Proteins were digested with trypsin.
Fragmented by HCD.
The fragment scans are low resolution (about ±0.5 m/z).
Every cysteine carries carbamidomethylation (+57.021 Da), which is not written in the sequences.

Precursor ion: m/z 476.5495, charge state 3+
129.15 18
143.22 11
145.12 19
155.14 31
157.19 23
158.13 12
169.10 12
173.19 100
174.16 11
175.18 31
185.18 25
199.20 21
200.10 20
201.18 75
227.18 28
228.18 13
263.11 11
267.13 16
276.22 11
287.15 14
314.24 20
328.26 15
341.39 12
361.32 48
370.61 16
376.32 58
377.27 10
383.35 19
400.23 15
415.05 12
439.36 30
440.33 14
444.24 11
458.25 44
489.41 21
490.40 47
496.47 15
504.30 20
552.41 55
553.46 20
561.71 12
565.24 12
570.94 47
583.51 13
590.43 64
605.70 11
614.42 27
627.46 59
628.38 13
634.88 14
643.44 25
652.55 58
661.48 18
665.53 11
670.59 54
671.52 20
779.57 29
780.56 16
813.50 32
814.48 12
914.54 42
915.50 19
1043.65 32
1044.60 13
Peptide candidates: {"AESPETWHEWR": "99%"}
Precursor mass error: +0.1 ppm
Explained intensity: 39%
Source protein: CHAD domain-containing protein (DR_2614, Q9RR82)
Organism: Deinococcus radiodurans
Order not fixed by the main ion series: A1-E2
Peak assignments:
173.19,a2
201.18,b2
627.46,y4
361.32,y2
490.40,y3
570.94,y8(2+)
914.54,y6
1043.65,y7
813.50,y5
175.18,y1
614.42,y9(2+)
157.19,y1-18
314.24,y4(2+)
915.50,y6 M+1
628.38,y4 M+1
1044.60,y7 M+1
814.48,y5 M+1